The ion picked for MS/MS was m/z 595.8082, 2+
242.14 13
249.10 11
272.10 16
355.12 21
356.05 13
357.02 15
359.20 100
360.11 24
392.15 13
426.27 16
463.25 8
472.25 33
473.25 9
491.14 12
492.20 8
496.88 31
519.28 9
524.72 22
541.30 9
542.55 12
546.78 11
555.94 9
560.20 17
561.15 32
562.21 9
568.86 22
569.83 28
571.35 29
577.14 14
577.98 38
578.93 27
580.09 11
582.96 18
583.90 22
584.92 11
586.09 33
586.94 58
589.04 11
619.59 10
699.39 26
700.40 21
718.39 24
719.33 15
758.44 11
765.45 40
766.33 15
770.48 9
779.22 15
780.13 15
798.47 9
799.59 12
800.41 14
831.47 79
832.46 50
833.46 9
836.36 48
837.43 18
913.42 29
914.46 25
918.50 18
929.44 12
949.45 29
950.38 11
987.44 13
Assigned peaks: 519.28 y(5); 765.45 y(7) +DM; 836.36 y(8) +A; 949.45 y(9) +L; 242.14 b(3) +AAV; 355.12 b(4) +L; 426.27 b(5) +A; 541.30 b(6) +D; 987.44 b(10); 586.94 precursor-18^2; 766.33 y(7) iso1; 837.43 y(8) iso1; 950.38 y(9) iso1
Call: AAVLADMDSIGK (almost certain, 99%)
Modifications: none; Elemental formula: C50H87N13O18S; Theoretical neutral mass: 1189.6013 Da; Mass error: +0.5 ppm; Precursor neutral mass: 1189.602 Da; Residues whose order the peaks leave open: A1-V3, D8-I10, G11-K12

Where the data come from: Digested with trypsin. Fragmentation method: CID. Fragment masses are of low resolution, good to about 0.5 m/z.